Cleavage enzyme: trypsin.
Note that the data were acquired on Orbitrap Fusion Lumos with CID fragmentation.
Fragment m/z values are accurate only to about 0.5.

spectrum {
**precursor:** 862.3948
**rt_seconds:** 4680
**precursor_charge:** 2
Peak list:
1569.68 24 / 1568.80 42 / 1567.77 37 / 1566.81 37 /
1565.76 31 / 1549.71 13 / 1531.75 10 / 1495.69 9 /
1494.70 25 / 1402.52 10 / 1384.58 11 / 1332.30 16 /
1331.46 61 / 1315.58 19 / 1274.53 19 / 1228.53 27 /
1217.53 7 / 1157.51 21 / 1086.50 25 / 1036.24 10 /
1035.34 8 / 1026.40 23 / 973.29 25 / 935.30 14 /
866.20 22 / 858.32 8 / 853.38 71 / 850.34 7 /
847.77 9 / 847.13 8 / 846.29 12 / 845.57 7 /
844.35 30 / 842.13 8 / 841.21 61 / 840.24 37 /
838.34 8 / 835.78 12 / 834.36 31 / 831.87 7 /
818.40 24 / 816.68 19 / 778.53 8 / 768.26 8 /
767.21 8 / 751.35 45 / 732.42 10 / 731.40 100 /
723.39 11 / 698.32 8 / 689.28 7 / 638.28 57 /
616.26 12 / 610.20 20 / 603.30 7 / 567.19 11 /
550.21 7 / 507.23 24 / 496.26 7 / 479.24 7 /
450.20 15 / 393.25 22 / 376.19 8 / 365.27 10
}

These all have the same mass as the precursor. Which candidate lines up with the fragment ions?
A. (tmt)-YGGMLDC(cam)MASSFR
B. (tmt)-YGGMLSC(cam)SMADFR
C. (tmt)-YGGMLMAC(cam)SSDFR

Selected: A, (tmt)-YGGMLDC(cam)MASSFR.

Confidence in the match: secure, 99%
Annotation: a1 365.27 | b1 393.25 | b2 450.20 | y4 496.26 | b3 507.23 | y5-NH3 550.21 | y5 567.19 | a4 610.20 | b4 638.28 | y6 698.32 | a5 723.39 | b5 751.35 | a6 838.34 | precursor-H2O++ 853.38 | y7 858.32 | y8 973.29 | b7 1026.40 | y9 1086.50 | b8 1157.51 | y10 1217.53 | b9 1228.53 | y11 1274.53 | b10 1315.58 | y12 1331.46 | y12 isotope 1332.30 | b11-H2O 1384.58 | b11 1402.52 | b12 1549.71